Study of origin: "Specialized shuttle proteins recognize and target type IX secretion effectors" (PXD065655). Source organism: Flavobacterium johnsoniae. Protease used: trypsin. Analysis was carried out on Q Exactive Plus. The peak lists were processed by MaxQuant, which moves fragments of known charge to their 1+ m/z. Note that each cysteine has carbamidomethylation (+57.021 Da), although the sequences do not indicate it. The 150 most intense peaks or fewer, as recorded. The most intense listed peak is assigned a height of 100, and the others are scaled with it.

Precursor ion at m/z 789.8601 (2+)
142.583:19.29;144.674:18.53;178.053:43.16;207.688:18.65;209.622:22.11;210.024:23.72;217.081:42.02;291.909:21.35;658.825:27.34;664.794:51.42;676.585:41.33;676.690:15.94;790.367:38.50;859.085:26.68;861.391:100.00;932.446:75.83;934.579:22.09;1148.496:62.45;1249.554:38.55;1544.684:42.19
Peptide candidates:
1. TDITTDAPETTEER: highly likely, 90%
Modifications: none; Monoisotopic mass: 1577.7057 Da; Precursor error: -0.0 ppm; Bond coverage: 4 of 13; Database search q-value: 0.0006; Species: Flavobacterium johnsoniae
Ion assignments: y7 (861.391) | y10 (1148.496) | y11 (1249.554) | b2 (217.081)